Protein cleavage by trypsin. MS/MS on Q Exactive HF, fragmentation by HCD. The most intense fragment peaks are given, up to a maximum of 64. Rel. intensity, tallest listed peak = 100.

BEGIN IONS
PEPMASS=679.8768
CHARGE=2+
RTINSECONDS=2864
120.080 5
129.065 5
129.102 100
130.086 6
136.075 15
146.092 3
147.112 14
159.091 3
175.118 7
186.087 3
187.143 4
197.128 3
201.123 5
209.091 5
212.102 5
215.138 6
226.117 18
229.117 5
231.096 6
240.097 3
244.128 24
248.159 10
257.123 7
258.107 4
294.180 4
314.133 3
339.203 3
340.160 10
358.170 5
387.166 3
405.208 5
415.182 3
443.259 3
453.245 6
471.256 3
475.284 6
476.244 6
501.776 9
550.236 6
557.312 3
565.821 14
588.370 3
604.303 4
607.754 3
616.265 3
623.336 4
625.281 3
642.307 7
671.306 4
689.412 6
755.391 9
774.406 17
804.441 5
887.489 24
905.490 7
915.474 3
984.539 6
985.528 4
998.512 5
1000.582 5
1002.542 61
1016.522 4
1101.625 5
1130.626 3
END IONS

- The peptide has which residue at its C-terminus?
  Lysine [K].

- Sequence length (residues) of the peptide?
  The peptide is 12 residues long.

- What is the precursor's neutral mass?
  Neutral mass = 2 × (m/z − 1.00728) = 1357.739 Da.

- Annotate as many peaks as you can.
  147.112: y1, 248.159: y2, 475.284: y4, 588.370: y5, 689.412: y6, 804.441: y7, 905.490: y8, 453.245: y8²⁺, 1002.542: y9, 501.776: y9²⁺, 1130.626: y10, 565.821: y10²⁺, 623.336: y11²⁺, 229.117: b2, 998.512: b9, 129.102: y1-H2O, 130.086: y1-NH3, 887.489: y8-H2O, 984.539: y9-H2O, 557.312: y10-NH3²⁺, 339.203: b3-H2O, 201.123: a2, 314.133: internal-PTD, 415.182: internal-PTDT, 642.307: internal-PTDTLN

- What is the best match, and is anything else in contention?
  * IDKPTDTLNITK (prob. 99%)